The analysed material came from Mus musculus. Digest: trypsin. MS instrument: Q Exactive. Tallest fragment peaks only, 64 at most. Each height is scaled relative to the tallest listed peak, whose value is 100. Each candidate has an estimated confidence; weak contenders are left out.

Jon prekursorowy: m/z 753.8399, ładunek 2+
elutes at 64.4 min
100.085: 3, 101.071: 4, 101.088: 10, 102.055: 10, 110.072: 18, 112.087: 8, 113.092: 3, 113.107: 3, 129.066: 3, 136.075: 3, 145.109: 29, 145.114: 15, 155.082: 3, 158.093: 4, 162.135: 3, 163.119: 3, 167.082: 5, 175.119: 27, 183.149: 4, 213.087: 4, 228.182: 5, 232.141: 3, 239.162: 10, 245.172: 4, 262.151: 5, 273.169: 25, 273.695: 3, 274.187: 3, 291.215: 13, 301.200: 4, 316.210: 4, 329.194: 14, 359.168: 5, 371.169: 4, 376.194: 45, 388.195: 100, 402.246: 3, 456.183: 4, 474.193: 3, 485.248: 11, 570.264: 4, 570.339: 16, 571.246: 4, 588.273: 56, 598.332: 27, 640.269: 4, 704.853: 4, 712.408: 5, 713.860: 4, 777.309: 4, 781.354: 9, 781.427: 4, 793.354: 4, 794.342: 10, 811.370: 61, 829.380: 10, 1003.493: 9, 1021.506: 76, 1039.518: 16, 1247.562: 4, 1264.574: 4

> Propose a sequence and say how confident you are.
[iTRAQ4plex]-QDPIPGS[Phospho]PDNSR
ID confidence: secure, 99%
Other candidates: none in contention

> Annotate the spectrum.
175.119,y(1)
262.151,y(2)
376.194,y(3)
588.273,y(5)
273.169,b(1)
388.195,b(2)
485.248,b(3)
598.332,b(4)
158.093,y(1)-NH3
359.168,y(3)-NH3
474.193,y(4)-NH3
570.264,y(5)-H2O
571.246,y(5)-NH3
811.370,y(8)-H3PO4
1021.506,y(10)-H3PO4
371.169,b(2)-NH3
245.172,a(1)
570.339,a(4)
704.853,parent-H3PO4++
155.082,int. PG
213.087,int. DP
101.071,Imm-Q
112.087,Imm-R-NH3
145.109,tag ion

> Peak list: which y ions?
y1, y2, y3 and y5.

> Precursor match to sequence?
m/z calculated: 753.8389. Resulting error: +1.3 ppm.

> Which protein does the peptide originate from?
Rho GTPase-activating protein 7 (Dlc1, Q9R0Z9), residues 123 to 134.

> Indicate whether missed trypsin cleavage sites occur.
The peptide contains none.